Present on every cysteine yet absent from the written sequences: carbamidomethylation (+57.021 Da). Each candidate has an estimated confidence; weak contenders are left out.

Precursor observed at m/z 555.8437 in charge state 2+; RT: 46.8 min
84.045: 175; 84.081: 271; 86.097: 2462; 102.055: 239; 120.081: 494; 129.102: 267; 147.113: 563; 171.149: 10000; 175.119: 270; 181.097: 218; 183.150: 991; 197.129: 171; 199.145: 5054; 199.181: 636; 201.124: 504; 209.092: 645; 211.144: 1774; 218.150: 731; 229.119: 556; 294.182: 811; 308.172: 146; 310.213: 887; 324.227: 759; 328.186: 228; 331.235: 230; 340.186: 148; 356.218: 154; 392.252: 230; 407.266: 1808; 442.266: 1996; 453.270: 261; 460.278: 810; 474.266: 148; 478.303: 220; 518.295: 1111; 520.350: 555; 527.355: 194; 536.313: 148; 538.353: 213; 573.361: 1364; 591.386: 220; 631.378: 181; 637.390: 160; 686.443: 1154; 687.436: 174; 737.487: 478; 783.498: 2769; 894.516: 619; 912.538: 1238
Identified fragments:
y1 +K 147.113
y2 +A 218.150
y3 +L 331.235
y4 +T[Formyl] 460.278
y5 +I 573.361
y6 +L 686.443
y7 +P 783.498
y7(2+) 392.252
y8 +E 912.538
b2 +VV 199.145
b3 +E 328.186
y1-H2O 129.102
y2-NH3 201.124
y4-H2O 442.266
a2 171.149
internal PL-CO 183.150
internal PL 211.144
internal VE 229.119
internal PLI 324.227
internal EPL 340.186
internal LIT[Formyl] 356.218
internal EPLI 453.270
internal PLIT[Formyl]LA 637.390
immonium E-H2O 84.045
immonium K-NH3 84.081
immonium L/I 86.097
immonium E 102.055
Plausible peptides:
1. VVEPLIT[Formyl]LAK (0.90)
PTMs: formylation on T7
Chemical formula: C52H91N11O15
Precursor error: +2.9 ppm
Cleavages seen: 8 of 9
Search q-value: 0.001
Order not shown by the fragments: none

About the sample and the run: Protease: trypsin. Fragmentation method: HCD.